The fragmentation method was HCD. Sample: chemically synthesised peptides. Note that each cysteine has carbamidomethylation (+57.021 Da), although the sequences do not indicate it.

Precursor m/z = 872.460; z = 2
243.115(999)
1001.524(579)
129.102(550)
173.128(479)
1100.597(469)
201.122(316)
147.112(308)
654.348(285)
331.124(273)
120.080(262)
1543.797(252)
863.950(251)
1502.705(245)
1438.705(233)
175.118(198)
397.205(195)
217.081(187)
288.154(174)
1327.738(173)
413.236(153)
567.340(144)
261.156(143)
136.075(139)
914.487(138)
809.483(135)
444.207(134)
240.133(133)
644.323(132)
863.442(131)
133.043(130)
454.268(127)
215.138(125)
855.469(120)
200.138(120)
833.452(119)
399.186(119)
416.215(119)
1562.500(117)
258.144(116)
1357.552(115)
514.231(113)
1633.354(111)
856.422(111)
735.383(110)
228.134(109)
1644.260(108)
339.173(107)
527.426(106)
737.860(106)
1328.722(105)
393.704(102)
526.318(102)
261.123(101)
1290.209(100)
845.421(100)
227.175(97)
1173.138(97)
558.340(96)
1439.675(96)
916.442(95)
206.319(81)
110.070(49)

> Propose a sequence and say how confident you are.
{"SISENIVSFIEKSYK": "99%"}

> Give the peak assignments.
120.080 imm F
129.102 y1-H2O+
136.075 imm Y
147.112 y1+
173.128 a2+
201.122 b2+
288.154 b3+
331.124 int(SEN)
397.205 y3+
399.186 b4-H2O+
444.207 int(ISEN)
644.323 b6+
654.348 y5+
863.442 precursor-H2O++
863.950 precursor-NH3++
914.487 y7+
1001.524 y8+
1100.597 y9+
1327.738 y11+
1543.797 y13+

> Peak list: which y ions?
y1, y3, y5, y7, y8, y9, y11 and y13.

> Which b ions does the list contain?
b2, b3 and b6.

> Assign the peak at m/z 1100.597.
m/z 1100.597 represents y9+, namely the last 9 residues (VSFIEKSYK), charge 1+.